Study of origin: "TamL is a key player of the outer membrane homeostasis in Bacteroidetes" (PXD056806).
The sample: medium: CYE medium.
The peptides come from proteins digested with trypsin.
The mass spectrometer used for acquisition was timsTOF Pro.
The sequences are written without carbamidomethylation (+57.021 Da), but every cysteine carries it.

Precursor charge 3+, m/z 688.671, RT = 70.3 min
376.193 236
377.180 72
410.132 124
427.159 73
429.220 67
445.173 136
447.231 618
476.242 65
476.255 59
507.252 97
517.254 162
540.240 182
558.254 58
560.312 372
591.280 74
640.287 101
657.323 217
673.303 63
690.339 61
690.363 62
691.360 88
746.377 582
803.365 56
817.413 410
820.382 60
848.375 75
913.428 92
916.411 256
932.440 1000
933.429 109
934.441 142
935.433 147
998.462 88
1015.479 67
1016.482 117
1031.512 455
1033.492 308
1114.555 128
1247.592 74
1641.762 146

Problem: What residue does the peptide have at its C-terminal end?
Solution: R, that is, arginine.

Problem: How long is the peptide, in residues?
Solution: 20 residues long.

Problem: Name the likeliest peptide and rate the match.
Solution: DGNGTIVYNVVDAGEIASNR - 99%

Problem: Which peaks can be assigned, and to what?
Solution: 932.440 -> y9, 447.231 -> y4, 746.377 -> y7, 1031.512 -> y10, 817.413 -> y8, 560.312 -> y5, 1033.492 -> b10, 916.411 -> b9-H2O, 376.193 -> y3, 657.323 -> b7, 540.240 -> b6-H2O, 445.173 -> b5, 1114.555 -> b11-H2O, 1016.482 -> b10-NH3, 640.287 -> b7-NH3, 507.252 -> y10-H2O 2+, 1247.592 -> b12, 427.159 -> b5-H2O, 377.180 -> VYN internal, 1015.479 -> b10-H2O, 429.220 -> y4-H2O, 820.382 -> b8, 558.254 -> b6, 803.365 -> b8-NH3

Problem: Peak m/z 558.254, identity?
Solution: Peak m/z 558.254 -> b6: the first 6 residues (DGNGTI), charge 1+.

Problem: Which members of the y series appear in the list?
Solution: y3, y4, y5, y7, y8, y9 and y10.